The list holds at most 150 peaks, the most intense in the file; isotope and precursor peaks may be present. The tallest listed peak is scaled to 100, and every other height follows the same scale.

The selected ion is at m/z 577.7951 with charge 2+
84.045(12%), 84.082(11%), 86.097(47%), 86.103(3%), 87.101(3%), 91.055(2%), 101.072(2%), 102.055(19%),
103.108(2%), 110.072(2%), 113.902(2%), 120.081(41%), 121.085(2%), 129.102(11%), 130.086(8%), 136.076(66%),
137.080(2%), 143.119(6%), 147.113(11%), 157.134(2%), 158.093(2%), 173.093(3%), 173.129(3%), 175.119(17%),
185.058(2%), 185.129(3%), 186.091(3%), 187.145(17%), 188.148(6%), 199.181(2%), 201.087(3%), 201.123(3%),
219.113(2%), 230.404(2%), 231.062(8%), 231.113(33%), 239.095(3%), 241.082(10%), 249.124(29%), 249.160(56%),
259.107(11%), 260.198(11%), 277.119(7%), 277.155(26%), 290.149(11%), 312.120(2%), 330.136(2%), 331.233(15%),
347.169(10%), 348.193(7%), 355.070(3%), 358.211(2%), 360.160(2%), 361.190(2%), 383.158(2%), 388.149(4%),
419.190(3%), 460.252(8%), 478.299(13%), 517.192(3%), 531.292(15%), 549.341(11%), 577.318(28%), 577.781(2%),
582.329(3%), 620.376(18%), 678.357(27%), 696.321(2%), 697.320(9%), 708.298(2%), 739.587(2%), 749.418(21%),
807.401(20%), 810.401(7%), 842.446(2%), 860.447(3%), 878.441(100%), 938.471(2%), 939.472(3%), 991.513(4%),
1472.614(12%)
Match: YLAEFAIGDR (0.99)
Modified residues: none; Molecular formula: C53H79N13O16; Bonds covered: 9 of 9; Protein's organism: Verticillium dahliae
Fragment assignments: {"84.045": "immonium E-H2O", "86.097": "immonium L/I", "87.101": "immonium L/I isotope", "102.055": "immonium E", "120.081": "immonium F", "121.085": "immonium F isotope", "136.076": "immonium Y", "137.080": "immonium Y isotope", "157.134": "internal LA-CO", "158.093": "y1-NH3", "173.093": "internal AE-CO", "175.119": "y1", "185.129": "internal LA", "201.087": "internal AE", "219.113": "internal FA", "249.124": "internal EF-CO", "249.160": "a2", "259.107": "internal EF-H2O", "277.119": "internal EF", "277.155": "b2", "290.149": "y2", "330.136": "y3-NH3", "347.169": "y3", "348.193": "b3", "419.190": "internal AEFA", "460.252": "y4", "531.292": "y5", "678.357": "y6", "807.401": "y7", "878.441": "y8", "991.513": "y9"}

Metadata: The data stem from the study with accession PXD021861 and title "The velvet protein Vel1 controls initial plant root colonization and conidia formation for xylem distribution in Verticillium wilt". In terms of species, the sample is from Verticillium dahliae JR2. Recorded for this sample: strain: JR2; material: mycelium; medium: potato dextrose medium; time: 72 h growth; extract: GFP-Trap affinity pull-down. Protease used: trypsin. Which instrument? Q Exactive HF. These are deconvoluted peaks, so an ion of higher charge, the precursor included, can appear at its 1+ m/z.